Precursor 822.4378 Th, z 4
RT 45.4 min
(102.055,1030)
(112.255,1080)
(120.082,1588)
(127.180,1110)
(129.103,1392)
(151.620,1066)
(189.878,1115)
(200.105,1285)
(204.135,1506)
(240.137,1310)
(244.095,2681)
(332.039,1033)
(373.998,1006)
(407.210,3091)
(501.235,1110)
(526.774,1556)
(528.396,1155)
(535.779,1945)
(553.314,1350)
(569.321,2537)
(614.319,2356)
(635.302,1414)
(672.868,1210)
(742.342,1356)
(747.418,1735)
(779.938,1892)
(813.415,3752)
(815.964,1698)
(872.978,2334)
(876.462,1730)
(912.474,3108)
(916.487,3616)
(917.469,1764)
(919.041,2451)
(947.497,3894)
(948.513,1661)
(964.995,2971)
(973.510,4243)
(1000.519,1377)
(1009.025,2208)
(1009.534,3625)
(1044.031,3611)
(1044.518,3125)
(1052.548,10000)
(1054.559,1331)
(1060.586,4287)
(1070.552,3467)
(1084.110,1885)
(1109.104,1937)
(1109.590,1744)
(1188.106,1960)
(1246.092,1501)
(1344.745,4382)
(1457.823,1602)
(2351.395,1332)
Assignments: 204.135 y2 +GK | 747.418 y7 | 876.462 y8 +E | 947.497 y9 +A | 1060.586 y10 +I | 1344.745 y13 +GNI | 672.868 y13++ | 1457.823 y14 +I | 779.938 y15++ +T | 872.978 y17++ +DA | 916.487 y18++ +S | 973.510 y19++ +N | 1009.025 y20++ +A | 1052.548 y21++ +S | 1188.106 y24++ +GTI | 244.095 b2 +DQ | 501.235 b4 +KE | 614.319 b5 +I | 813.415 b7 +AQ | 407.210 b7++ | 912.474 b8 +V | 1070.552 b10 +GT | 535.779 b10++ | 1000.519 b20++ | 129.103 y1-H2O | 964.995 y19-NH3++ | 1044.031 y21-NH3++ | 526.774 b10-H2O++ | 200.105 int. AQ | 102.055 immonium E | 1009.534 y20++ 13C
Sequence: DQKEIAQVGTISANSDATIGNIIAEAMNKVGK
How sure: 0.99
Error: +10.5 ppm
Explained intensity: 69%
Backbone bonds with an ion: 20 of 31
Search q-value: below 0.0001
Residues the ladder does not order: D1-Q2, K3-E4, A6-Q7, G9-T10, D16-A17, N21-I22, A26-V30, G31-K32

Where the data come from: The sample: material: cells; genotype: wild type; treatment: electron donor: ethanol; dose: 20 mM; medium: sulfate basal medium with cobalt and vitamin B12; time: mid-exponential phase. Enzyme used for proteolysis: trypsin. The instrument was Orbitrap Exploris 480, and the fragmentation method was HCD.